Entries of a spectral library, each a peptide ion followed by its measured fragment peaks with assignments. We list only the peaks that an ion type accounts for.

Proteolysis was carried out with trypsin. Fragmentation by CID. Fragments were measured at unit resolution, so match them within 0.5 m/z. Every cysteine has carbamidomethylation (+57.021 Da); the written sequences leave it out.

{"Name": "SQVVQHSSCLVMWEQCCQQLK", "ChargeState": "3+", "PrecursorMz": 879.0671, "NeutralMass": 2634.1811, "moz": [676.3,678.9,836.5,900.4,964.4,980.6,1060.8,1093.5,1124.6,1188.7,1245.3,1279.6], "height": [8.4,12.8,38.6,8.9,18.1,21.9,9.2,16.1,24.4,32.5,100.0,11.8], "label": ["y5+","b12++","y6+ or b14++","b15++","y7+","b16++","b17++","y8+","b18++","b19++","b20++","y9+"]}
Probability: 99%

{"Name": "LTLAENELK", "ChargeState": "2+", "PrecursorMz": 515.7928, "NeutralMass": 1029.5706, "moz": [215.0,399.2,408.9,503.2,506.5,632.3,703.4,704.3,816.4,817.4], "height": [15.9,15.1,14.4,11.2,100.0,19.2,24.5,8.9,65.7,18.4], "label": ["b2+","b4+","y7++","y4+","parent-H2O++","y5+","y6+","y6+ isotope","y7+","y7+ isotope"]}
Probability: 99%